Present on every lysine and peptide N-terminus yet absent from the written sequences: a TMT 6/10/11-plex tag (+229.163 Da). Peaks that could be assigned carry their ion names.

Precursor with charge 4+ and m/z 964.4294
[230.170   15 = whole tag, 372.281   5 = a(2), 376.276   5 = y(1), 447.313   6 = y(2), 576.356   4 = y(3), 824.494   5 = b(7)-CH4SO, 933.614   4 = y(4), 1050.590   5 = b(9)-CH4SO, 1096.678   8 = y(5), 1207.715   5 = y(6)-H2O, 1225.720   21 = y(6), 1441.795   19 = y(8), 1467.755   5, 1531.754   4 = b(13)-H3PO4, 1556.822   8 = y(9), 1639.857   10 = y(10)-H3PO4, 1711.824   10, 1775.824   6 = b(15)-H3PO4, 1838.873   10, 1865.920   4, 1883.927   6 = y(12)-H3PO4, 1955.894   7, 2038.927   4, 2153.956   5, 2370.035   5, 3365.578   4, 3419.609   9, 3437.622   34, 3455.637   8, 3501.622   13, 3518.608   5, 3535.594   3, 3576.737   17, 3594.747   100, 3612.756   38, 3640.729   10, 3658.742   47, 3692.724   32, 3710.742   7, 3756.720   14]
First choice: GLM[Oxidation]AGGRPEGQYS[Phospho]EDEDT[Phospho]DTDEYKEAK [85%]
Error: -0.1 ppm
Taxon: Homo sapiens
Observed mass: 3853.688 Da
Order taken from the database: G1-T18, T20-D21

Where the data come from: Species of origin: Homo sapiens. Conditions of this sample: strain: SPC2 induced pluripotent stem cell line; material: iPSC-derived alveolar epithelial type 2 cells; time: day 113 of differentiation; medium: CK+DCI medium, 3D Matrigel alveolospheres. enzyme=trypsin. The instrument was Q Exactive HF-X. Multiply charged fragments may be listed at their singly charged m/z, since the data were charge-deconvoluted.